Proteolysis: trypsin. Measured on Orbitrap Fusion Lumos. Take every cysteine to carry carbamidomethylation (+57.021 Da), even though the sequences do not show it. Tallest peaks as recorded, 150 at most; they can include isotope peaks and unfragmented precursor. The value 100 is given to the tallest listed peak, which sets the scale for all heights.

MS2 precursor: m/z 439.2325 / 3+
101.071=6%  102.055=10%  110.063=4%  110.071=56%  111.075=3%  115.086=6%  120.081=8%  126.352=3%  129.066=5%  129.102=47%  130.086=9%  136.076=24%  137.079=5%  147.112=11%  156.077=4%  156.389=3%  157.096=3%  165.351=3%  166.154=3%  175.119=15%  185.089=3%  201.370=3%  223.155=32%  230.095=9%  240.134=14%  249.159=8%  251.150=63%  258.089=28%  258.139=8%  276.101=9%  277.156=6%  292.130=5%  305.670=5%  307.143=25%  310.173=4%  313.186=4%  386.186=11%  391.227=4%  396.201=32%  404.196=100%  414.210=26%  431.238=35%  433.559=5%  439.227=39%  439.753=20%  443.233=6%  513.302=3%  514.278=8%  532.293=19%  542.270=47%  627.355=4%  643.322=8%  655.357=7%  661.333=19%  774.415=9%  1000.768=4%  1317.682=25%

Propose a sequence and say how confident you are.
HLYQIEKPCK (prob. 0.99)

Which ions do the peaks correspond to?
[(147.112, "y1"), (307.143, "y2"), (404.196, "y3"), (532.293, "y4"), (661.333, "y5"), (774.415, "y6"), (251.150, "b2"), (414.210, "b3"), (542.270, "b4"), (655.357, "b5"), (129.102, "y1-H2O"), (130.086, "y1-NH3"), (386.186, "y3-H2O"), (514.278, "y4-H2O"), (258.139, "y4-NH3++"), (643.322, "y5-H2O"), (443.233, "y7-NH3++"), (396.201, "b3-H2O"), (223.155, "a2"), (433.559, "parent-NH3+++"), (230.095, "int. PC-CO"), (249.159, "int. LY-CO"), (258.089, "int. PC"), (277.156, "int. LY"), (292.130, "int. YQ"), (101.071, "imm. Q"), (102.055, "imm. E"), (110.071, "imm. H"), (136.076, "imm. Y"), (111.075, "imm. H isotope"), (137.079, "imm. Y isotope")]

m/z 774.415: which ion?
That's y6 at m/z 774.415, in other words the last 6 residues (IEKPCK), charge 1+.

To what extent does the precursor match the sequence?
Referenced to the computed m/z of 439.2324, the error is +0.2 ppm.